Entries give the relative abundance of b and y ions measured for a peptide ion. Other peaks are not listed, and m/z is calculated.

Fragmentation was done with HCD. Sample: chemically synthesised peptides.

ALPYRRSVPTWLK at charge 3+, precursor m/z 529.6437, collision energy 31
'147.1128','92' "y1"
'185.1284','15' "b2"
'260.1969','23' "y2"
'493.7927','4' "y8++"
'520.8036','22' "b9++"
'571.3275','43' "b10++"
'664.3671','100' "b11++"
'701.9013','25' "y11++"
'720.9092','75' "b12++"
'743.4450','5' "y6"
'758.4434','5' "y12++"
'844.4788','5' "b7"

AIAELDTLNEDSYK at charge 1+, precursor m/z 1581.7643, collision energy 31
'256.1656','9' "b3"
'310.1761','15' "y2"
'385.2082','37' "b4"
'397.2082','25' "y3"
'498.2922','22' "b5"
'512.2351','46' "y4"
'613.3192','17' "b6"
'641.2777','32' "y5"
'714.3668','42' "b7"
'755.3206','100' "y6"
'827.4509','20' "b8"
'868.4047','47' "y7"
'941.4938','14' "b9"
'969.4524','85' "y8"
'1070.5364','17' "b10"
'1084.4794','32' "y9"
'1197.5634','27' "y10"
'1397.6431','31' "y12"

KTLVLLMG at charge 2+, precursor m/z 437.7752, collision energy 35
'207.0798','96' "y2"
'230.1499','5' "b2"
'278.1969','1' "b5++"
'320.1638','5' "y3"
'343.2340','12' "b3"
'433.2479','1' "y4"
'442.3024','28' "b4"
'555.3865','98' "b5"
'668.4705','100' "b6"
'799.5110','1' "b7"

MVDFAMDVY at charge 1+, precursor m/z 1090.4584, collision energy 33
'182.0812','2' "y1"
'231.1162','21' "b2"
'281.1496','4' "y2"
'346.1431','100' "b3"
'493.2115','21' "b4"
'527.2170','1' "y4"
'564.2487','38' "b5"
'695.2891','7' "b6"
'810.3161','14' "b7"
'909.3845','1' "b8"

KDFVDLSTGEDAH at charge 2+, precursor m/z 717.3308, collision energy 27
'156.0768','100' "y1"
'227.1139','49' "y2"
'244.1292','31' "b2"
'342.1408','16' "y3"
'391.1976','19' "b3"
'471.1834','4' "y4"
'490.2660','22' "b4"
'528.2049','18' "y5"
'595.7698','1' "y11++"
'604.2775','1' "b11++"
'605.2930','24' "b5"
'629.2526','21' "y6"
'716.2845','46' "y7"
'718.3770','20' "b6"
'805.4091','7' "b7"
'829.3687','27' "y8"
'906.4567','3' "b8"
'944.3956','43' "y9"
'963.4782','2' "b9"
'1043.4640','14' "y10"
'1092.5208','3' "b10"
'1190.5323','14' "y11"
'1207.5477','13' "b11"
'1278.5848','13' "b12"
'1305.5593','11' "y12"

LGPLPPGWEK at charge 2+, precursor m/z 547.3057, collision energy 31
'147.1128','16' "y1"
'171.1128','5' "b2"
'268.1656','41' "b3"
'276.1554','6' "y2"
'381.2496','1' "b4"
'413.7265','9' "y7++"
'462.2347','4' "y3"
'478.3024','13' "b5"
'519.2562','7' "y4"
'616.3090','100' "y5"
'632.3766','3' "b7"
'713.3617','2' "y6"
'818.4559','3' "b8"
'826.4457','26' "y7"
'947.4985','4' "b9"

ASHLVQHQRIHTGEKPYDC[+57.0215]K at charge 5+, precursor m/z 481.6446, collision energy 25
'159.0764','24' "b2"
'296.1353','29' "b3"
'307.1435','100' "y2"
'341.6469','55' "y5++"
'387.2063','13' "b7++"
'422.1704','13' "y3"
'436.5742','10' "b11+++"
'508.2878','17' "b5"
'544.6035','64' "y13+++"
'549.2502','26' "y9++"
'574.9764','18' "b15+++"
'590.2898','39' "y14+++"
'654.3576','16' "b11++"
'682.2865','24' "y5"

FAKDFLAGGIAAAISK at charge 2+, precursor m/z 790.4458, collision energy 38
'147.1128','50' "y1"
'219.1128','45' "b2"
'234.1448','100' "y2"
'418.2660','38' "y4"
'454.2372','5' "b9++"
'462.2347','60' "b4"
'489.3031','29' "y5"
'510.7793','4' "b10++"
'546.2979','3' "b11++"
'560.3402','29' "y6"
'609.3031','15' "b5"
'673.4243','4' "y7"
'681.3930','4' "y14++"
'717.3930','4' "b15++"
'722.3872','9' "b6"
'730.4457','7' "y8"
'787.4672','22' "y9"
'793.4243','5' "b7"
'850.4457','1' "b8"
'858.5043','29' "y10"
'907.4672','16' "b9"
'971.5884','12' "y11"
'1020.5513','4' "b10"
'1091.5884','3' "b11"
'1118.6569','7' "y12"
'1162.6255','1' "b12"
'1233.6626','9' "b13"
'1233.6837','9' "y13"

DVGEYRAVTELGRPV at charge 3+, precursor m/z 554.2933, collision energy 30
'118.0863','5' "y1"
'215.1026','11' "b2"
'215.1390','4' "y2"
'271.1765','1' "y5++"
'272.1241','2' "b3"
'360.6692','1' "b6++"
'371.2401','1' "y3"
'386.2216','1' "y7++"
'396.1878','1' "b7++"
'401.1667','1' "b4"
'428.2616','10' "y4"
'445.7220','1' "b8++"
'541.3456','7' "y5"
'549.3250','1' "y10++"
'630.8566','15' "y11++"
'670.3882','4' "y6"
'695.3779','4' "y12++"
'723.8886','100' "y13++"
'771.4359','7' "y7"
'773.4229','1' "y14++"
'791.3682','2' "b7"
'870.5043','1' "y8"
'890.4366','2' "b8"
'941.5414','1' "y9"
'991.4843','1' "b9"
'1120.5270','1' "b10"